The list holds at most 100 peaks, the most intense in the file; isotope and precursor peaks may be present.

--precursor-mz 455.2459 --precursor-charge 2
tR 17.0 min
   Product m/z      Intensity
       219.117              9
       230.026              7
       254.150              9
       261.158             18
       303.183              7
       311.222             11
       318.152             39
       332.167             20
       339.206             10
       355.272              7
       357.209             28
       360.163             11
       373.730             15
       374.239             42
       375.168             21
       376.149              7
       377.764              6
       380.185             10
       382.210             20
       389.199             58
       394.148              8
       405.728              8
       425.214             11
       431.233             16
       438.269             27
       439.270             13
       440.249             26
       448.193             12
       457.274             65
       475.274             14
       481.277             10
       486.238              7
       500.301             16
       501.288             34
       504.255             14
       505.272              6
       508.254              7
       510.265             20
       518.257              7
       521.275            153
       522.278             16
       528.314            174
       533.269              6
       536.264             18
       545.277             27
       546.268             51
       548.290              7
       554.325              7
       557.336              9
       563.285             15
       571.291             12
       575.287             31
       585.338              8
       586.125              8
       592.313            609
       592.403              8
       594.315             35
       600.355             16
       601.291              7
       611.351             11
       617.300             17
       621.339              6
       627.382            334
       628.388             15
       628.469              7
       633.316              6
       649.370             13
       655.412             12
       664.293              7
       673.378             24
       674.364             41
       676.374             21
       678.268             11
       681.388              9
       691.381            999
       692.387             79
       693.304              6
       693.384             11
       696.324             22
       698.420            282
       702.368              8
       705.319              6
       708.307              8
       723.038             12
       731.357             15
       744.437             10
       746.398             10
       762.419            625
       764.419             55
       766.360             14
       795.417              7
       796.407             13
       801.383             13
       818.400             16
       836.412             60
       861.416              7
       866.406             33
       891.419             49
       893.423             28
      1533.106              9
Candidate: FAVAM[Oxidation]LNK (confidence 99%)
PTMs: oxidation on M5; Molecular formula: C41H68N10O11S; Error: -1.9 ppm; Bond coverage: 6 of 7; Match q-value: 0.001; Measured neutral mass: 908.477 Da; Order not shown by the fragments: N7-K8
Fragment matches: 691.381: y_6, 762.419: y_7, 592.313: y_5, 627.382: y_6-64, 698.420: y_7-64, 528.314: y_5-64, 521.275: y_4, 692.387: y_6 iso1, 457.274: y_4-64, 374.239: y_3, 575.287: y_5-17, 357.209: y_3-17, 375.168: internal M[Oxidation]LN, 332.167: internal AM[Oxidation]L, 261.158: y_2, 522.278: y_4 iso1, 431.233: internal VAM[Oxidation]L, 628.388: y_6-64 iso1, 504.255: y_4-17, 693.384: y_6 iso2, 585.338: b_6-64

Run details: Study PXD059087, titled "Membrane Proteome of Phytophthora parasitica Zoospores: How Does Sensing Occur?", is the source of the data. The sample was obtained from Phytophthora nicotianae. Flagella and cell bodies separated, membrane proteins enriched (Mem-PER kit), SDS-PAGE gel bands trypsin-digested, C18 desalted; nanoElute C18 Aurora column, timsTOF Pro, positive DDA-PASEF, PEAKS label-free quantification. The sample: material: zoospore cell body membrane fraction; time: zoospore stage; medium: V8 liquid medium, then 2% water agar for 7 days, zoospores released in water; extract: membrane-enriched (Mem-PER), SDS-PAGE gel band in-gel tryptic digest. Protease: trypsin. The mass spectrometer used for acquisition was timsTOF Pro.